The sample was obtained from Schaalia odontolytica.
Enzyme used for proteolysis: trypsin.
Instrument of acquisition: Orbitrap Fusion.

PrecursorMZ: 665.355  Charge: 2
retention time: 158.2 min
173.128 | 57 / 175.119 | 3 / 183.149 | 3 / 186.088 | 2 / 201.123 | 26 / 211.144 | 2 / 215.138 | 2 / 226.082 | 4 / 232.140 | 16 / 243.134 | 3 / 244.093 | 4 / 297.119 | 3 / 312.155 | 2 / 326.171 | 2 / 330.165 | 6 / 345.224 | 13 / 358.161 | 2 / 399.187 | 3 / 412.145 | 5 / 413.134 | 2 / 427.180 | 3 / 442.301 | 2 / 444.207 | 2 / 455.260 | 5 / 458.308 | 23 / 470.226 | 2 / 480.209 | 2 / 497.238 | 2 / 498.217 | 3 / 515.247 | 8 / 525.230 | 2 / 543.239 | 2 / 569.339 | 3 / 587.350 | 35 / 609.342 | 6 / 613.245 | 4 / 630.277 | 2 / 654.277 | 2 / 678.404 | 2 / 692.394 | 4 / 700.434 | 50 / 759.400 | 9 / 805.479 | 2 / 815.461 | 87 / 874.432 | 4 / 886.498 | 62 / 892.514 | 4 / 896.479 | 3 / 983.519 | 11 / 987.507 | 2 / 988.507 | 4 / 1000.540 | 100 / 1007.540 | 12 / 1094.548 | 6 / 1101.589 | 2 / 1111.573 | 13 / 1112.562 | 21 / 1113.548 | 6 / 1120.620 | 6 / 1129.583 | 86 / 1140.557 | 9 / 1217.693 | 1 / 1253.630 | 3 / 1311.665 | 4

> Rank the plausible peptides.
SLENADLELLGR
Match probability: 0.99

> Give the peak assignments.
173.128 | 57 a2+ / 175.119 | 3 y1+ / 183.149 | 3 unknown / 186.088 | 2 int(NA) / 201.123 | 26 b2+ / 211.144 | 2 unknown / 215.138 | 2 int(LE-CO) / 226.082 | 4 int(EN-H2O) / 232.140 | 16 y2+ / 243.134 | 3 int(LE) / 244.093 | 4 int(EN) / 297.119 | 3 unknown / 312.155 | 2 b3-H2O+ / 326.171 | 2 unknown / 330.165 | 6 b3+ / 345.224 | 13 y3+ / 358.161 | 2 int(DLE) / 399.187 | 3 unknown / 412.145 | 5 unknown / 413.134 | 2 unknown / 427.180 | 3 b4-NH3+ / 442.301 | 2 unknown / 444.207 | 2 b4+ / 455.260 | 5 unknown / 458.308 | 23 y4+ / 470.226 | 2 unknown / 480.209 | 2 unknown / 497.238 | 2 b5-H2O+ / 498.217 | 3 b5-NH3+ / 515.247 | 8 b5+ / 525.230 | 2 unknown / 543.239 | 2 unknown / 569.339 | 3 y5-H2O+ / 587.350 | 35 y5+ / 609.342 | 6 unknown / 613.245 | 4 b6-NH3+ / 630.277 | 2 b6+ / 654.277 | 2 unknown / 678.404 | 2 unknown / 692.394 | 4 unknown / 700.434 | 50 y6+ / 759.400 | 9 unknown / 805.479 | 2 unknown / 815.461 | 87 y7+ / 874.432 | 4 unknown / 886.498 | 62 y8+ / 892.514 | 4 unknown / 896.479 | 3 unknown / 983.519 | 11 y9-NH3+ / 987.507 | 2 unknown / 988.507 | 4 unknown / 1000.540 | 100 y9+ / 1007.540 | 12 unknown / 1094.548 | 6 unknown / 1101.589 | 2 unknown / 1111.573 | 13 y10-H2O+ / 1112.562 | 21 y10-NH3+ / 1113.548 | 6 unknown / 1120.620 | 6 unknown / 1129.583 | 86 y10+ / 1140.557 | 9 unknown / 1217.693 | 1 unknown / 1253.630 | 3 unknown / 1311.665 | 4 unknown

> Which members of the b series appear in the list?
b2, b3, b4, b5 and b6.

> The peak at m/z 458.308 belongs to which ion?
The peak at m/z 458.308 belongs to y4+, i.e. the last 4 residues (LLGR), charge 1+.